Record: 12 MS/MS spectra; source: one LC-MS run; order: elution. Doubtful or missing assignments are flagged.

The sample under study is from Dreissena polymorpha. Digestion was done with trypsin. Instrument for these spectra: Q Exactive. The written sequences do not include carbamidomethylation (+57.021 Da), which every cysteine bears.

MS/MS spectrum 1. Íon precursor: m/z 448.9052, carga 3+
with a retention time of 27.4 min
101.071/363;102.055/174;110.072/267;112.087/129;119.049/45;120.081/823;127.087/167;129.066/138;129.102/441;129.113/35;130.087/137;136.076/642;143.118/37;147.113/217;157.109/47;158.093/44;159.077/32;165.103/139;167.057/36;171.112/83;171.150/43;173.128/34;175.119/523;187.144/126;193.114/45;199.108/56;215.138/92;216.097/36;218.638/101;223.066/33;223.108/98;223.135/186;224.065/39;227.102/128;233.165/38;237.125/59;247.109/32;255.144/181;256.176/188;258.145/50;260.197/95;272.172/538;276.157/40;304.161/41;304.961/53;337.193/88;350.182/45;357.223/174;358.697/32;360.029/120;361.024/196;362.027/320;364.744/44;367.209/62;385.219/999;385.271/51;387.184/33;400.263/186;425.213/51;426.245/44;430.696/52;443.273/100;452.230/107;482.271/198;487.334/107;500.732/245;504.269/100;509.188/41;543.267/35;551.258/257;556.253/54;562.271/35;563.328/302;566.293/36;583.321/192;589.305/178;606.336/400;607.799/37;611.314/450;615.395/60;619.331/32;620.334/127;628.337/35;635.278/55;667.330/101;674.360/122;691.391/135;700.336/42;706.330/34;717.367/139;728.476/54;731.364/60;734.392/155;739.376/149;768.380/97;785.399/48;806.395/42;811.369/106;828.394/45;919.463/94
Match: RVEPEQYK(+43.01)PR
Probability: 90%
Interpreted peaks: imm(Q) = 101.07 | imm(E) = 102.06 | imm(R-NH3) = 112.09 | b2-NH3^2 = 120.08 | a1 = 129.11 | imm(Y) = 136.08 | y1-H2O = 157.11 | y1-NH3 = 158.09 | y1 = 175.12 | b3^2 = 193.11 | int(EP-CO) = 199.11 | int(EP) = 227.10 | y2-NH3 = 255.14 | b2 = 256.18 | y2 = 272.17 | a3 = 357.22 | b3-H2O = 367.21 | b3 = 385.22 | y3-NH3 = 426.25 | y3 = 443.27 | b4 = 482.27 | a5 = 583.32 | y4-NH3 = 589.31 | y4 = 606.34 | b5 = 611.31 | y5-NH3 = 717.37 | y5 = 734.39 | b6 = 739.38

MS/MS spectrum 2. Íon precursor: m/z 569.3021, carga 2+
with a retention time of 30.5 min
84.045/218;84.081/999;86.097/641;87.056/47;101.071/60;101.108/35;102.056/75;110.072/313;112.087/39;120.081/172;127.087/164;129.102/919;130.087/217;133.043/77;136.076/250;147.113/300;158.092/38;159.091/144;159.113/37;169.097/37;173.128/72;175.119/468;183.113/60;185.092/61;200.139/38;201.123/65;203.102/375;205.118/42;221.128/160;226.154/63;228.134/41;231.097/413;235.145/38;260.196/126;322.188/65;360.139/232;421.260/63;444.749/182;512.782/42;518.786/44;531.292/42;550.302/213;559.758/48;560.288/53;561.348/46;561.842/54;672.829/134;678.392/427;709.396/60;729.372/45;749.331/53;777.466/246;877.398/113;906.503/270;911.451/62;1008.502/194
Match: TEEVKEVFR selected as M+1
Probability: 99%
Interpreted peaks: imm(E-H2O) = 84.05 | imm(K-NH3) = 84.08 | imm(K) = 101.11 | imm(E) = 102.06 | imm(R-NH3) = 112.09 | imm(F) = 120.08 | y1-NH3 = 158.09 | y1 = 175.12 | a2 = 203.10 | b2 = 231.10 | y2 = 322.19 | b3 = 360.14 | y3 = 421.26 | y7-H2O^2 = 444.75 | y4 = 550.30 | precursor-NH3^2 = 560.29 | y5 = 678.39 | y6 = 777.47 | y7 = 906.50

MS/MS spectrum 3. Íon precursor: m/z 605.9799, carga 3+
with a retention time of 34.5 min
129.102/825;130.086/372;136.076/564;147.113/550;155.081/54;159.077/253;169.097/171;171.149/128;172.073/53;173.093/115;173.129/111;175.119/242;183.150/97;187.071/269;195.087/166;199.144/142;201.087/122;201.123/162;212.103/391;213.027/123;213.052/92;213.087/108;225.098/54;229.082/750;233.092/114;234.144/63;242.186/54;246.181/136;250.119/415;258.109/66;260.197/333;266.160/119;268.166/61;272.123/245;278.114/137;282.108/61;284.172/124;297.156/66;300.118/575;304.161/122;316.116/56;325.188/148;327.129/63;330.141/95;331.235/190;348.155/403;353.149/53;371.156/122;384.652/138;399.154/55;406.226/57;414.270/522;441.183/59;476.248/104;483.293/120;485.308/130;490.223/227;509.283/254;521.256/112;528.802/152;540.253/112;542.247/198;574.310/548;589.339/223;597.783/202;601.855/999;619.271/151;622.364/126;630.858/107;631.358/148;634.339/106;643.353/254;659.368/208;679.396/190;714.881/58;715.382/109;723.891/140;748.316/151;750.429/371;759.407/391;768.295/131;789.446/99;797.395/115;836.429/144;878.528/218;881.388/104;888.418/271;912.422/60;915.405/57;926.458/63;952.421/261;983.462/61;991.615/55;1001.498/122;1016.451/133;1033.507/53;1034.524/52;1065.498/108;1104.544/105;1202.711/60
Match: NYYNPAQKVDIPQHK selected as M+1
Probability: 85%
Next best: anything else 15%
Interpreted peaks: y1-H2O = 129.10 | y1-NH3 = 130.09 | imm(Y) = 136.08 | y1 = 147.11 | a2 = 250.12 | y2-H2O = 266.16 | b2 = 278.11 | y2 = 284.17 | y4 = 509.28 | y5 = 622.36 | y11^2 = 630.86 | y11^2 13C = 631.36

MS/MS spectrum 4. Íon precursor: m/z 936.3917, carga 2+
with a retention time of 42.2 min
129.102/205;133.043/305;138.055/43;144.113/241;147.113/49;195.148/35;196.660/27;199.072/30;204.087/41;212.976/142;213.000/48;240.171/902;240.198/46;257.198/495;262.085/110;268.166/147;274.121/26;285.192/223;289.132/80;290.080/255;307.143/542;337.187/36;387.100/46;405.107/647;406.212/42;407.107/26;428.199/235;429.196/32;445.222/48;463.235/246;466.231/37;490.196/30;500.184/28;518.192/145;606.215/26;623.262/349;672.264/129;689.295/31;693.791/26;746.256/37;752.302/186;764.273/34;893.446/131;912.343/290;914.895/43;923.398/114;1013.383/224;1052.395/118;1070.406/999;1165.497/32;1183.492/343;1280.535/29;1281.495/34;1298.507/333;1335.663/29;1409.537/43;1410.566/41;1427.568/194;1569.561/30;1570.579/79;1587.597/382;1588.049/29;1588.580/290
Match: K(+43.01)ICEDLGTCECGVCK
Probability: 90%
Interpreted peaks: y1-H2O = 129.10 | imm(C(cam)) = 133.04 | a1 = 144.11 | y1 = 147.11 | a2 = 257.20 | int(TC) = 262.09 | b2-NH3 = 268.17 | int(IC) = 274.12 | b2 = 285.19 | y2-H2O = 289.13 | int(CE) = 290.08 | y2 = 307.14 | int(CED-H2O) = 387.10 | int(CED) = 405.11 | y3 = 406.21 | b3-NH3 = 428.20 | b3 = 445.22 | y4 = 463.24 | int(ICED) = 518.19 | y5 = 623.26 | b5-NH3 = 672.26 | b5 = 689.30 | y6 = 752.30 | y7 = 912.34 | y8 = 1013.38 | y9-H2O = 1052.40 | y9 = 1070.41 | y10 = 1183.49 | y11-NH3 = 1281.50 | y11 = 1298.51 | b11 = 1409.54 | y12 = 1427.57 | y13-H2O = 1569.56 | y13-NH3 = 1570.58 | y13 = 1587.60

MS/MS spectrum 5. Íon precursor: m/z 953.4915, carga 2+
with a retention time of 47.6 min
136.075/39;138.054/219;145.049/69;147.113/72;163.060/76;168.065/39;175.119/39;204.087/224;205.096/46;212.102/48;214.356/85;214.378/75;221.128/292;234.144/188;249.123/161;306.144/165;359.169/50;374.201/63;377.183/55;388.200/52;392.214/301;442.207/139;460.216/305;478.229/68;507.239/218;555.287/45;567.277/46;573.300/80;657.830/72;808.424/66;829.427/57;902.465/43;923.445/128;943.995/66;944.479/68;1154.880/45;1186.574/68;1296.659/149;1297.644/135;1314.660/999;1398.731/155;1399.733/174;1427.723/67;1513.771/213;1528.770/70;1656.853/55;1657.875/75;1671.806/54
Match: TFGATIPQRPTLDDGTSK selected as M+1
Probability: 99%
Interpreted peaks: y1 = 147.11 | int(FG) = 205.10 | a2 = 221.13 | y2 = 234.14 | b2 = 249.12 | b3 = 306.14 | b4-H2O = 359.17 | y4-H2O = 374.20 | b4 = 377.18 | y4 = 392.21 | b5-H2O = 460.22 | b5 = 478.23 | y5 = 507.24 | b6-H2O = 573.30 | y12^2 = 657.83 | y17^2 = 902.47 | precursor-H2O^2 = 944.00 | precursor-NH3^2 = 944.48 | y12-H2O = 1296.66 | y12-NH3 = 1297.64 | y12 = 1314.66 | b13 = 1398.73 | b13 13C = 1399.73 | b14 = 1513.77 | y16 = 1656.85

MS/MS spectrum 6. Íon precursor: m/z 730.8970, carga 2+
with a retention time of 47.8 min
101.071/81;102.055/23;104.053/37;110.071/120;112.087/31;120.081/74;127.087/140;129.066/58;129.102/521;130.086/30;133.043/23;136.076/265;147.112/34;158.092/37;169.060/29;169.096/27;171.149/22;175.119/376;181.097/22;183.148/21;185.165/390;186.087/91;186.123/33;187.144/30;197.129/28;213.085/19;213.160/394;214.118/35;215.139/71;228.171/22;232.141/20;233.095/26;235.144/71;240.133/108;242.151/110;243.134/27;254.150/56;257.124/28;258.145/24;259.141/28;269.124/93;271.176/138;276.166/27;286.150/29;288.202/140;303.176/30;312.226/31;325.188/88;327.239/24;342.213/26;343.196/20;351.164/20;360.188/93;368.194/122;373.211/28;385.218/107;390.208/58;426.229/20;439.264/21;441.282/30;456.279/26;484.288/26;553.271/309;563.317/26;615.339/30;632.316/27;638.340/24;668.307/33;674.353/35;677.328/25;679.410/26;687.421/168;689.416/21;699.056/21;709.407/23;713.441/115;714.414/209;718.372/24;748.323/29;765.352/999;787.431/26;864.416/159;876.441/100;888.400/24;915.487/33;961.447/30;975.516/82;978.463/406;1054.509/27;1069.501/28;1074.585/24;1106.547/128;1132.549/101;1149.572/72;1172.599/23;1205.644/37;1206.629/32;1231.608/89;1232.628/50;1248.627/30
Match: VIVK(+43.01)NVPDYSAGR
Probability: 90%
Interpreted peaks: int(AG-CO) = 101.07 | imm(R-NH3) = 112.09 | int(AG) = 129.07 | imm(Y) = 136.08 | y1-NH3 = 158.09 | y1 = 175.12 | a2 = 185.17 | int(NV-CO) = 186.12 | int(VP) = 197.13 | int(PD) = 213.09 | b2 = 213.16 | int(NV) = 214.12 | y2 = 232.14 | int(VK(+43.01)) = 271.18 | y3-NH3 = 286.15 | y3 = 303.18 | b3 = 312.23 | int(VK(+43.01)N) = 385.22 | y4 = 390.21 | int(VK(+43.01)NV) = 484.29 | y5 = 553.27 | b11^2 = 615.34 | y6 = 668.31 | b6-NH3 = 679.41 | y7-NH3 = 748.32 | y7 = 765.35 | y8 = 864.42 | y9-NH3 = 961.45 | y9 = 978.46 | y10-NH3 = 1132.55 | y10 = 1149.57 | y11-NH3 = 1231.61 | y11 = 1248.63

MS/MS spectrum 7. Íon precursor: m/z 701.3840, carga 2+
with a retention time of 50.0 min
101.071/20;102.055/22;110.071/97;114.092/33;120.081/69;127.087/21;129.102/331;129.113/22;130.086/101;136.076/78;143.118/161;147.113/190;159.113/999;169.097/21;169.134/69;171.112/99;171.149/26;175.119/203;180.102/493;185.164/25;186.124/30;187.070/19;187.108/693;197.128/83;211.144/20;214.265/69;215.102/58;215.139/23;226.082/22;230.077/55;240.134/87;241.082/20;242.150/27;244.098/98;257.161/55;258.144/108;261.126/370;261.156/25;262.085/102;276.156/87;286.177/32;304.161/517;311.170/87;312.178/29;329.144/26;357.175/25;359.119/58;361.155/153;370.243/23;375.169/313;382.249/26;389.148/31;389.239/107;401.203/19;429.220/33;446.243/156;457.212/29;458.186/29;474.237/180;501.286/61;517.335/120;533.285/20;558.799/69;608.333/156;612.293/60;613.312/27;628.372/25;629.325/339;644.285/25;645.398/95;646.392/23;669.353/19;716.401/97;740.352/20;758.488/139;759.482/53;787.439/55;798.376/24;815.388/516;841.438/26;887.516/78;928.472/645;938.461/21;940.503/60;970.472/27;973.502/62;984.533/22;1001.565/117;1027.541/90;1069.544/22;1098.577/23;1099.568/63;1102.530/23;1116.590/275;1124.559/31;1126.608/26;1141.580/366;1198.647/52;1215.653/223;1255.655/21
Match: unidentified

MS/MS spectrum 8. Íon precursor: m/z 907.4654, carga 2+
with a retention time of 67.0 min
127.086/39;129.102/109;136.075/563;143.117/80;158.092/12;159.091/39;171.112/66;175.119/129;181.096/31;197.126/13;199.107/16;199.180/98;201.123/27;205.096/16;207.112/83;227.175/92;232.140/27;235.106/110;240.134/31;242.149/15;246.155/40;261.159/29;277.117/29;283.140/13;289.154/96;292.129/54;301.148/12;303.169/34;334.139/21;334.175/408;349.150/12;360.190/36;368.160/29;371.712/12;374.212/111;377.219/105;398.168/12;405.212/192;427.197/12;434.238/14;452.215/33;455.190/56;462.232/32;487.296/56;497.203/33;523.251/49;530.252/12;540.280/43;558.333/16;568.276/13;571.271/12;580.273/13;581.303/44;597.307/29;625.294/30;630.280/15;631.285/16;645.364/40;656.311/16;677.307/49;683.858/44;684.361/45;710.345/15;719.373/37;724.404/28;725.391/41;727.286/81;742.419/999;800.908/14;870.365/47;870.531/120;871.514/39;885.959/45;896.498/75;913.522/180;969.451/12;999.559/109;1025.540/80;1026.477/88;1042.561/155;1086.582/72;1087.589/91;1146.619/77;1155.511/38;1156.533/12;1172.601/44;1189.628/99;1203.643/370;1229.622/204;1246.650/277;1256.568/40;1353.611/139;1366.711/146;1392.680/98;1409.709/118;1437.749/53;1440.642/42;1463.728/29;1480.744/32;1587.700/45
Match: GIYAYGFEK(+43.01)PSAIQAR
Probability: 90%
Interpreted peaks: imm(Y) = 136.08 | a2 = 143.12 | y1-NH3 = 158.09 | b2 = 171.11 | y1 = 175.12 | int(GF) = 205.10 | int(YA-CO) = 207.11 | int(YA) = 235.11 | int(IQ) = 242.15 | y2 = 246.16 | int(FE) = 277.12 | int(EK(+43.01)-H2O) = 283.14 | int(AYG) = 292.13 | int(EK(+43.01)) = 301.15 | int(GFE) = 334.14 | b3 = 334.18 | int(YGF) = 368.16 | y3 = 374.21 | a4 = 377.22 | int(YAY) = 398.17 | b4 = 405.21 | int(YAYG) = 455.19 | y4 = 487.30 | int(YGFE) = 497.20 | a5 = 540.28 | y5 = 558.33 | b5 = 568.28 | b6 = 625.29 | y6 = 645.36 | y7-H2O = 724.40 | y7-NH3 = 725.39 | y7 = 742.42 | y8-NH3 = 896.50 | y8 = 913.52 | y9-NH3 = 1025.54 | y9 = 1042.56 | y10-NH3 = 1172.60 | y10 = 1189.63 | y11-NH3 = 1229.62 | y11 = 1246.65 | y12-NH3 = 1392.68 | y12 = 1409.71 | y13-NH3 = 1463.73 | y13 = 1480.74

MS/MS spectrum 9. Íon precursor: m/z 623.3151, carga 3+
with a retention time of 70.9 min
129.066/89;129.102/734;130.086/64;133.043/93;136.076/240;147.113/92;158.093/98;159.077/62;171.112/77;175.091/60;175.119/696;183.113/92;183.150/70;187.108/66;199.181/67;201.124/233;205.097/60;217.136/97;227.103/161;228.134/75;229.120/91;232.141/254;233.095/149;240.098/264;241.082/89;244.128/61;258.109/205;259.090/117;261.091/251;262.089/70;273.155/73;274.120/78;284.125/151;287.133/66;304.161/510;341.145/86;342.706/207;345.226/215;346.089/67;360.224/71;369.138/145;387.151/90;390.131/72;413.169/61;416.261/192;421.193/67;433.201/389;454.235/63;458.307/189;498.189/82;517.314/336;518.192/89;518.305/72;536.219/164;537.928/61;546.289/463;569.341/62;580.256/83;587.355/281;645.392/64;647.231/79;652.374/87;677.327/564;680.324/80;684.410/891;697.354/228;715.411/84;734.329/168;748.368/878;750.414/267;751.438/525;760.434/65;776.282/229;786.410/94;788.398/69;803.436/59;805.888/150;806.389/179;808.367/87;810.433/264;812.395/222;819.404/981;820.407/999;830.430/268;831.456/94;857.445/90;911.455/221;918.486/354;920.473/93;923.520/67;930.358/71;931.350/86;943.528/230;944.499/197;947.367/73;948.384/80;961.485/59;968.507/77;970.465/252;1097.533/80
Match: FKDDDLFSNTPEILGR selected as M+1
Probability: 90%
Interpreted peaks: y1-NH3 = 158.09 | y1 = 175.12 | y2 = 232.14 | y6^2 = 342.71 | y3 = 345.23 | y4 = 458.31 | y5-H2O = 569.34 | y5 = 587.36 | y6 = 684.41 | b6 = 734.33 | y9-H2O = 968.51

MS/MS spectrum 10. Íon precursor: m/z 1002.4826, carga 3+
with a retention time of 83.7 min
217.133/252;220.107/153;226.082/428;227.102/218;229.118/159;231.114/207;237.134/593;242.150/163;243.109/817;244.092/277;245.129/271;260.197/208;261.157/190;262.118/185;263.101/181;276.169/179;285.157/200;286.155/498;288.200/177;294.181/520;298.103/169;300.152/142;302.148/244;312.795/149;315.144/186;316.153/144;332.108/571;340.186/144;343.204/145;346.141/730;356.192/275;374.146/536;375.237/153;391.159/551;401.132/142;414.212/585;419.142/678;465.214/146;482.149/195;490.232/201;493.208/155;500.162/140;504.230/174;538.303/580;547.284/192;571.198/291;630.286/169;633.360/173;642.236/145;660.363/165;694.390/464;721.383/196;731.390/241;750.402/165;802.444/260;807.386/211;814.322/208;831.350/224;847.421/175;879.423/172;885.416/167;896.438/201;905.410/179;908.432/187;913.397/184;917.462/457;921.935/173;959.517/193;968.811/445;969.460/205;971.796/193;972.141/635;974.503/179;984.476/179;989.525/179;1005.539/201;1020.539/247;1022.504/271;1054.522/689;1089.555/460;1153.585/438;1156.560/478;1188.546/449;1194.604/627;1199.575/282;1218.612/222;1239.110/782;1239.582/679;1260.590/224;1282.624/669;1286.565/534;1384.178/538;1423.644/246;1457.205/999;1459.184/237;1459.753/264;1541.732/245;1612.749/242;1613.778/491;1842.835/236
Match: MVDFLNQLSITEACVEVHDAAIGDLSR selected as M+2
Probability: 40%
Next best: MVDFLN(+0.98)QLSITEACVEVHDAAIGDLSR selected as M+1 40%; MVDFLNQ(+0.98)LSITEACVEVHDAAIGDLSR selected as M+1 10%
Interpreted peaks under the best match: b2 = 231.11 | b3 = 346.14 | y3 = 375.24 | a4 = 465.21 | b4 = 493.21 | y5 = 547.28 | y6 = 660.36 | y7 = 731.39 | y8 = 802.44 | b7-NH3 = 831.35 | y9 = 917.46 | y17^2 = 921.94 | y18-H2O^2 = 969.46 | y10 = 1054.52 | y11 = 1153.59 | y22^2 = 1199.58 | y12 = 1282.62 | y14 = 1541.73 | y15 = 1612.75 | y17 = 1842.84

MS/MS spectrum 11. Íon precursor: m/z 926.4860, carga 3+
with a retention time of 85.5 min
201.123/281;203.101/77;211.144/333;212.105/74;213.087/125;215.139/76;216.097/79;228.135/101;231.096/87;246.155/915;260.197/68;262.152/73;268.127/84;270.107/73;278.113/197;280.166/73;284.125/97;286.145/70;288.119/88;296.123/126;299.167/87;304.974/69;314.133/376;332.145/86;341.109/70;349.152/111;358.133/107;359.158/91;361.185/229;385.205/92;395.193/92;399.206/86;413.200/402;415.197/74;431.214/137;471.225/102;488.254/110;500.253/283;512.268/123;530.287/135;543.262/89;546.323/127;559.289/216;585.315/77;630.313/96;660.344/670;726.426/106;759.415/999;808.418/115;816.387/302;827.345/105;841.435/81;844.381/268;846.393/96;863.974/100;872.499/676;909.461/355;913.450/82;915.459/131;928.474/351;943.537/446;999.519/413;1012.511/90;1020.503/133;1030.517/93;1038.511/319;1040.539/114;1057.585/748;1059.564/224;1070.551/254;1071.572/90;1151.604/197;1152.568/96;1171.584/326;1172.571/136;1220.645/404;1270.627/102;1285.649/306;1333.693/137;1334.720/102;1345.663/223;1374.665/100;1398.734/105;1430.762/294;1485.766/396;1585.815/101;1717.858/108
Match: ETTVVWDKVTGEPLYNAIVWLDAR selected as M+2
Probability: 99%
Interpreted peaks: int(TV) = 201.12 | a2 = 203.10 | int(PL) = 211.14 | b2-H2O = 213.09 | b2 = 231.10 | y2 = 246.16 | int(TGE-H2O) = 270.11 | int(YN) = 278.11 | int(GEP) = 284.13 | int(TGE) = 288.12 | b3-H2O = 314.13 | b3 = 332.15 | int(YNA) = 349.15 | y3 = 361.19 | b4-H2O = 413.20 | int(WLD) = 415.20 | b4 = 431.21 | int(PLYN) = 488.25 | int(VVWD) = 500.25 | b5-H2O = 512.27 | b5 = 530.29 | int(PLYNA) = 559.29 | y5 = 660.34 | y6 = 759.42 | y7 = 872.50 | y8 = 943.54 | b9-H2O = 1040.54 | y9 = 1057.59 | b20^2 = 1151.60 | y10 = 1220.65 | b12 = 1345.66 | y12 = 1430.76 | y15 = 1717.86

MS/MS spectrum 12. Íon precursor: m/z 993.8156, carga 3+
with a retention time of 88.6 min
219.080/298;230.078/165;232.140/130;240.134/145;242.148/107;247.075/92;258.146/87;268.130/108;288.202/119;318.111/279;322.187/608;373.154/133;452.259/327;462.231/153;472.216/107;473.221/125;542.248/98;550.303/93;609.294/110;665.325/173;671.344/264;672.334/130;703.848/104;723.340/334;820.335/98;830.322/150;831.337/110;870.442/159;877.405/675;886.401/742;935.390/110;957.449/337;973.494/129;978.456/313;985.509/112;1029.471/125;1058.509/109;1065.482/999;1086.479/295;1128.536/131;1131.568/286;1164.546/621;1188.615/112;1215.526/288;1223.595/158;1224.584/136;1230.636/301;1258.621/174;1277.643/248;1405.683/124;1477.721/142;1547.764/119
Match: DNEPM(+15.99)QVACIQLVNALVSTPDDLDFR selected as M+3
Probability: 85%
Next best: anything else 15%
Interpreted peaks: b2 = 230.08 | y2 = 322.19 | int(PM(+15.99)Q) = 373.15 | int(ACIQ) = 473.22 | y4 = 550.30 | y5 = 665.33 | y13-NH3^2 = 723.34 | b7 = 830.32 | y7 = 877.41 | y8 = 978.46 | y9 = 1065.48 | y10 = 1164.55 | y11 = 1277.64